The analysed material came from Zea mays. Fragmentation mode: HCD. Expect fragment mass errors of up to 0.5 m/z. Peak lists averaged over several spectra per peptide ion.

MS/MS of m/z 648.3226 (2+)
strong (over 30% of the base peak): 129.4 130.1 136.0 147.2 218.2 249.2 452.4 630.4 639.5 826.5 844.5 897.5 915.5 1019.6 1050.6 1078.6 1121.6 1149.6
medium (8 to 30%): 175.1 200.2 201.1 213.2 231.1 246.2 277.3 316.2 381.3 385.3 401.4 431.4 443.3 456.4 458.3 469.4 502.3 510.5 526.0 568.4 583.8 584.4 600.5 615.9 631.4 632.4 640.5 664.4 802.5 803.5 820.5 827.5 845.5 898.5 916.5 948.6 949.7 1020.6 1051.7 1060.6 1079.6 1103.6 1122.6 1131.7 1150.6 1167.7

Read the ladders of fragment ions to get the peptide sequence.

The precursor appears at m/z 648.3226 with charge 2+; its neutral mass is 1294.631 Da.

Series: y; read from: C-terminus; start: water plus a proton (19.018):
y1 147.2: +128.2 = K/Q
y2 218.2: +71.0 = A
y3 381.3: +163.1 = Y
y4 452.4: +71.1 = A
y6 664.4: +212.0 = tentatively D + P, or L/I + V, order unknown
y7 820.5: +156.1 = R
y8 948.6: +128.1 = K/Q
y9 1019.6: +71.0 = A
From the end of the y ladder to the whole peptide (MH+): 276.0 = tentatively E + F, or E + M(+15.99), or L/I + Y, order unknown

b series, N-terminal residue first, counted from a proton (1.007):
b2 277.3: +276.3 = tentatively E + F, or E + M(+15.99), or L/I + Y, order unknown
b? 632.4: +355.1 = a gap, not read here
b? 844.5: +212.1 = tentatively D + P, or L/I + V, order unknown
b? 915.5: +71.0 = A
b? 1078.6: +163.1 = Y
b? 1149.6: +71.0 = A
Difference between MH+ less water and the last b ion: 128.0 = K/Q

Together the steps give <gap 276.3>A(K/Q)R<gap 212.1>AYA(K/Q), with each open stretch written as its mass.

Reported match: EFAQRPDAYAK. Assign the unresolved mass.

Gap 276.3 -> EF (276.111)
Gap 212.1 -> PD (212.080)
Total: 1294.631 Da calculated, 1294.631 Da from the precursor.

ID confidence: 99%
What each peak is:
y1 147.2
y2 218.2
y3 381.3
y4 452.4
y6 664.4
y7 820.5
y8 948.6
y9 1019.6
y9²⁺ 510.5
b2 277.3
b5 632.4
b7 844.5
b8 915.5
b9 1078.6
b10 1149.6
y1-NH3 130.1
y2-H2O 200.2
y7-H2O 802.5
b4-H2O 458.3
b8-H2O 897.5
b9-H2O 1060.6
b10-H2O 1131.7
a2 249.2
parent-H2O²⁺ 639.5
Y immonium 136.0
b7 13C 845.5
b8 13C 916.5
y9 13C 1020.6
b9 13C 1079.6
b10 13C 1150.6